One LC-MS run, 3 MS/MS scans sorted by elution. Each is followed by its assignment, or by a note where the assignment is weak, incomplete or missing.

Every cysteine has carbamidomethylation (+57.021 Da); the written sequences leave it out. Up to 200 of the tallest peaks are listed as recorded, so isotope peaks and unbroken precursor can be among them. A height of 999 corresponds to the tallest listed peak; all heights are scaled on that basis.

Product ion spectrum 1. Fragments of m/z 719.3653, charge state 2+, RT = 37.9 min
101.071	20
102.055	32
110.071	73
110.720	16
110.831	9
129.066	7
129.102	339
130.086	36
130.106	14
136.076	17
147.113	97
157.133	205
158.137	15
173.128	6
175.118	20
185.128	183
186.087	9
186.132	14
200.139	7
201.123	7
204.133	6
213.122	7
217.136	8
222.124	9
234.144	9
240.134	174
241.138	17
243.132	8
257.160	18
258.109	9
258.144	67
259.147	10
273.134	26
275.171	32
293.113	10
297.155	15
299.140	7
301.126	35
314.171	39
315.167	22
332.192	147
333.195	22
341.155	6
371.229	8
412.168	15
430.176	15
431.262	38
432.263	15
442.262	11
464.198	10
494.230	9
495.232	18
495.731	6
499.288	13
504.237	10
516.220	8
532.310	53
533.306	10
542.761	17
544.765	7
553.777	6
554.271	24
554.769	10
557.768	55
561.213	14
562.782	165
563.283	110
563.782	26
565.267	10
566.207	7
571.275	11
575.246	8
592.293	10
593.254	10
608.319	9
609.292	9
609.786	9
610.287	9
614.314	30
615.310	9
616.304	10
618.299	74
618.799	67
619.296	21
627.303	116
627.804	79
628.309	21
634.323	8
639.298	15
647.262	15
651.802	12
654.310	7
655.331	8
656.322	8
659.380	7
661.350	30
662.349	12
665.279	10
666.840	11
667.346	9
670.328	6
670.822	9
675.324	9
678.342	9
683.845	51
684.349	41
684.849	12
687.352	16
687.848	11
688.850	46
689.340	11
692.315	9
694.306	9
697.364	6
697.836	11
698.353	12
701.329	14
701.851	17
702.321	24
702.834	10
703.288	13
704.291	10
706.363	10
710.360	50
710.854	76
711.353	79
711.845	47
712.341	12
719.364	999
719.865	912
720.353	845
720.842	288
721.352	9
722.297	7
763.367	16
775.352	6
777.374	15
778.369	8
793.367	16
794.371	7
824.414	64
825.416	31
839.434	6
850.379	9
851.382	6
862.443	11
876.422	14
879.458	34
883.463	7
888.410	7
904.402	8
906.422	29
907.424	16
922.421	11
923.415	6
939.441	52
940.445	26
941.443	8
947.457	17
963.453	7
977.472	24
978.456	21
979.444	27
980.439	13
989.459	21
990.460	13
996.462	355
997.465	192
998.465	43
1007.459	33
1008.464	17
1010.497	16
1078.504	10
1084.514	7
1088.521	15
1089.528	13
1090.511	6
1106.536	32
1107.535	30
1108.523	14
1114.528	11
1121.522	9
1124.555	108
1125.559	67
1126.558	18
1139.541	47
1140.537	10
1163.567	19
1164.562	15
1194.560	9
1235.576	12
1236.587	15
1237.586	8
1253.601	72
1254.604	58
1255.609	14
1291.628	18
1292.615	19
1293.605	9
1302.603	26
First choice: ALEKGDYETVGQK, probability 99%
Ion assignments: y1 (147.11); y2 (275.17); y3 (332.19); y4 (431.26); y5 (532.31); y6 (661.35); y7 (824.41); y8 (939.44); y9 (996.46); y10 (1124.56); y10(2+) (562.78); y11 (1253.60); y11(2+) (627.30); y12(2+) (683.85); b2 (185.13); b3 (314.17); b4 (442.26); b5 (499.29); b6 (614.31); b7 (777.37); b8 (906.42); b9 (1007.46); b9(2+) (504.24); b10 (1106.54); b10(2+) (553.78); b11 (1163.57); y1-H2O (129.10); y1-NH3 (130.09); y2-H2O (257.16); y2-NH3 (258.14); y3-NH3 (315.17); y8-NH3 (922.42); y9-H2O (978.46); y9-NH3 (979.44); y10-NH3(2+) (554.27); y11-H2O(2+) (618.30); b8-H2O (888.41); b9-H2O (989.46); b9-H2O(2+) (495.23); b10-H2O (1088.52); b10-H2O(2+) (544.77); a2 (157.13); prec-H2O(2+) (710.36); prec-NH3(2+) (710.85); prec(2+) (719.36); internal TV-CO (173.13); internal GQ (186.09); internal TV (201.12); internal LE (243.13); internal YE (293.11); internal LEK (371.23); Imm-Q (101.07); Imm-E (102.06); Imm-Y (136.08); y1-H2O 13C (130.11); a2 13C (158.14); b2 13C (186.13); y2-NH3 13C (259.15); y3 13C (333.20); y4 13C (432.26); b9-H2O(2+) 13C (495.73); y10-NH3(2+) 13C (554.77); y10(2+) 13C (563.28); y10(2+) 13C2 (563.78); y11-H2O(2+) 13C (618.80); y11-H2O(2+) 13C2 (619.30); y11(2+) 13C (627.80); y11(2+) 13C2 (628.31); y6 13C (662.35); y12(2+) 13C (684.35); y12(2+) 13C2 (684.85); prec-NH3(2+) 13C (711.35); prec(2+) 13C (719.87); y7 13C (825.42); b8 13C (907.42); y8 13C (940.45); y8 13C2 (941.44); y9-NH3 13C (980.44); b9-H2O 13C (990.46); y9 13C (997.47); y9 13C2 (998.47); b9 13C (1008.46); b10-H2O 13C (1089.53); b10 13C (1107.54); y10 13C (1125.56); y10 13C2 (1126.56); b11 13C (1164.56); y11 13C (1254.60); y11 13C2 (1255.61)

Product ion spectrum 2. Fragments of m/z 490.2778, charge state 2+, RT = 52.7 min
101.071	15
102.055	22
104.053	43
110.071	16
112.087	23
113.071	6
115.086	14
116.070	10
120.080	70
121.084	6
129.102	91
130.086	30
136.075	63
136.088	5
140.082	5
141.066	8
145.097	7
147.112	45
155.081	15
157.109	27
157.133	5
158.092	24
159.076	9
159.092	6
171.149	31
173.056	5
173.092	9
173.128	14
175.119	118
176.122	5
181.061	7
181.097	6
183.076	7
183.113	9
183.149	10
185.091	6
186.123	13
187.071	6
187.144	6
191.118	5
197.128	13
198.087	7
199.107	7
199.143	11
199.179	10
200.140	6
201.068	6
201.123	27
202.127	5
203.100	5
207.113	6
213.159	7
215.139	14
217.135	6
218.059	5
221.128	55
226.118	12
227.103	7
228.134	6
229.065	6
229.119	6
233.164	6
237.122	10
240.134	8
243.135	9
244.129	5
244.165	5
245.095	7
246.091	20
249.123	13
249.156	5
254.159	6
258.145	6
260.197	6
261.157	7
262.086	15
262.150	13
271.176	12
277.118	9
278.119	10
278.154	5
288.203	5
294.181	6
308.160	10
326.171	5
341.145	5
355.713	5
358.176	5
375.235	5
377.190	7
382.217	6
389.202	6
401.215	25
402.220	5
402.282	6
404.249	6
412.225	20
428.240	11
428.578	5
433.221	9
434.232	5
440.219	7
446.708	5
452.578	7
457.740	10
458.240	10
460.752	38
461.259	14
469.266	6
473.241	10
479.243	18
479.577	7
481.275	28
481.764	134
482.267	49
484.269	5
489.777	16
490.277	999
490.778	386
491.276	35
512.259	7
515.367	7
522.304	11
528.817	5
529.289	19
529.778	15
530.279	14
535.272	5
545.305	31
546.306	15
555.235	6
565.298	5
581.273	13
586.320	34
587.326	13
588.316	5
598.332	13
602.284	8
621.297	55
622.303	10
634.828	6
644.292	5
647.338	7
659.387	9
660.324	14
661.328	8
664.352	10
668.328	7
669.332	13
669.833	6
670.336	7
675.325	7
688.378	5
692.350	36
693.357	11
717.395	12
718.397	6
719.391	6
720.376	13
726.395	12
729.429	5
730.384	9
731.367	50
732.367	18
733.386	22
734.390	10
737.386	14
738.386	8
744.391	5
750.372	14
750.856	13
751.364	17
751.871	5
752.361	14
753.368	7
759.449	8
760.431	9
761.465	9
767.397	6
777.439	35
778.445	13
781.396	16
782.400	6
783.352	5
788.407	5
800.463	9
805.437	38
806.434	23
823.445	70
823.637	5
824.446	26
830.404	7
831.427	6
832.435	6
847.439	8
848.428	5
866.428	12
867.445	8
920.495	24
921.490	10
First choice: RPQFYLR, probability 50% or RPQFYIR, probability 50%
The sequence fits with Ile and with Leu.
Ion assignments (best match): y1 (175.12); y2 (288.20); y4 (598.33); y5 (726.40); y6 (823.45); y6(2+) (412.23); b2 (254.16); b3 (382.22); b4 (529.29); b5 (692.35); b6 (805.44); y1-H2O (157.11); y1-NH3 (158.09); y2-NH3 (271.18); b4-NH3 (512.26); b5-NH3 (675.33); b6-NH3 (788.41); a5 (664.35); a6 (777.44); prec-H2O(2+) (481.28); prec-NH3(2+) (481.76); prec(2+) (490.28); Imm-Q (101.07); Imm-R-NH3 (112.09); Imm-F (120.08); Imm-Y (136.08); Imm-F 13C (121.08); y1 13C (176.12); prec-NH3(2+) 13C (482.27); prec(2+) 13C (490.78); prec(2+) 13C2 (491.28); b5 13C (693.36); a6 13C (778.45); b6 13C (806.43); y6 13C (824.45)

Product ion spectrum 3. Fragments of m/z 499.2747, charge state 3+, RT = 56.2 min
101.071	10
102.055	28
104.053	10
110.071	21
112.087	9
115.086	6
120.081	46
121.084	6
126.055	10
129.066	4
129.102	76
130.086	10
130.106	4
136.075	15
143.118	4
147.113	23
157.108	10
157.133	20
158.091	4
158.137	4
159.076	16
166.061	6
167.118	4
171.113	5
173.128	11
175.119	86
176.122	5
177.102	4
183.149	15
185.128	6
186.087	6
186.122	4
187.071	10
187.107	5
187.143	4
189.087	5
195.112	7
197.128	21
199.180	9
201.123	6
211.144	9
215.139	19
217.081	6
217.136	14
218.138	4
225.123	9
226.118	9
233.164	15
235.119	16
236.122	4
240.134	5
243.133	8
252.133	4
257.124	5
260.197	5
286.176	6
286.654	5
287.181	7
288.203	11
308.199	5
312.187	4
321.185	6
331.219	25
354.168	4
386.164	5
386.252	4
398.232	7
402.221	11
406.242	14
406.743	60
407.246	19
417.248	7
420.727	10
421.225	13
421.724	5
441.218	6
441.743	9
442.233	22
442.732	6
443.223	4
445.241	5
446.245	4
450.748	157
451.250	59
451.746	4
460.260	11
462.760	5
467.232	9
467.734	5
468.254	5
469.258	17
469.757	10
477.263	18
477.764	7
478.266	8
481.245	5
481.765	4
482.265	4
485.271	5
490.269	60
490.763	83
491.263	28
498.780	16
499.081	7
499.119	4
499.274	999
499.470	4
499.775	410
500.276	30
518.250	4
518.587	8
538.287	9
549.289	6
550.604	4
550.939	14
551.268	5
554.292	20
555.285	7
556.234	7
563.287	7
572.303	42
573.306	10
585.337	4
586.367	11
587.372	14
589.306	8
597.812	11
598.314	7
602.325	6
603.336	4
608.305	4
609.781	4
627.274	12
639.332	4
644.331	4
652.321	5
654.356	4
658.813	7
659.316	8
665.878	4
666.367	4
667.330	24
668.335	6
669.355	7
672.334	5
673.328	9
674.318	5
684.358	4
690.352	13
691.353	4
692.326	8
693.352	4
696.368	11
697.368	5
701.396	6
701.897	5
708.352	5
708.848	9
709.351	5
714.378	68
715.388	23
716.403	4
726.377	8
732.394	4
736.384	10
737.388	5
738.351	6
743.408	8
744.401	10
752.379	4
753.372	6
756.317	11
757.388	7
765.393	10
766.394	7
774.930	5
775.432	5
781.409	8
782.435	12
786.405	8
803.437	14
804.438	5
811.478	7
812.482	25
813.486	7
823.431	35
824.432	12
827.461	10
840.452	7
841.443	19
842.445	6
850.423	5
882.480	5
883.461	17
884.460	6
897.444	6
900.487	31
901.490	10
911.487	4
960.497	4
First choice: KIQDSPIES[Dehydrated]VEIR, probability 50% or KIQDSPIE[Dehydrated]SVEIR, probability 35% or another sequence or form, probability 15%
The peaks do not settle the modification site.
Ion assignments (best match): y1 (175.12); y2 (288.20); y3 (417.25); y5 (585.34); y6 (714.38); y7 (827.46); y8(2+) (462.76); y12(2+) (684.36); b4 (485.27); b5 (572.30); b5(2+) (286.65); b6 (669.36); b7 (782.44); b8 (911.49); y1-H2O (157.11); y1-NH3 (158.09); y6-H2O (696.37); b5-H2O (554.29); prec(3+) (499.27); Imm-Q (101.07); Imm-E (102.06); Imm-R-NH3 (112.09); y1 13C (176.12); b5 13C (573.31); y6-H2O 13C (697.37); y6 13C (715.39)

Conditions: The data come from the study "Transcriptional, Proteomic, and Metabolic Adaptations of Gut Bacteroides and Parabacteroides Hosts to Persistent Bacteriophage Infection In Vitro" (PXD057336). The protease here was trypsin. Fragmentation was carried out by HCD, with Orbitrap Exploris 480 as the instrument.